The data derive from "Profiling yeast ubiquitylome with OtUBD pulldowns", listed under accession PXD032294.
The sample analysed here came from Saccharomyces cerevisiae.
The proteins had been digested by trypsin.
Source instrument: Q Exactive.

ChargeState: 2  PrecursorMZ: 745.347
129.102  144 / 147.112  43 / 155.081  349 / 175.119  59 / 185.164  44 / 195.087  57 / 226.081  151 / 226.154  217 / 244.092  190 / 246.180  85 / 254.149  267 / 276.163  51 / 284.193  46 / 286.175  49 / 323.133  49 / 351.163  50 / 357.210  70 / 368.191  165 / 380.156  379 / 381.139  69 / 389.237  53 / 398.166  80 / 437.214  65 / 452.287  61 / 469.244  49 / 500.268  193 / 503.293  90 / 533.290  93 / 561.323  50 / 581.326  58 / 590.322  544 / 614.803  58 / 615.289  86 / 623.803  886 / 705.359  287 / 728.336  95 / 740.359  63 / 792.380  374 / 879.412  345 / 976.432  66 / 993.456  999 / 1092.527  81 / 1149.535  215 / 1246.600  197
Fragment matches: 175.119 y1, 276.163 y2, 503.293 y5, 590.322 y6, 705.359 y7, 792.380 y8, 879.412 y9, 993.456 y10, 1092.527 y11, 1149.535 y12, 1246.600 y13, 623.803 y13^2, 244.092 b2, 398.166 b4, 976.432 y10-NH3, 614.803 y13-H2O^2, 615.289 y13-NH3^2, 226.081 b2-H2O, 323.133 b3-H2O, 380.156 b4-H2O, 381.139 b4-NH3, 155.081 int. PG, 254.149 int. PGV, 368.191 int. NPGV
Possible sequences:
1. ENPGVNSSN[+0.9840]SGAVTR | very high
Modified residues: deamidation on N9
Molecular formula: C58H96N20O26
Theoretical neutral mass: 1488.6805 Da
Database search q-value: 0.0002
Organism: Saccharomyces cerevisiae
Order not fixed by the main ion series: E1-N2, G11-V13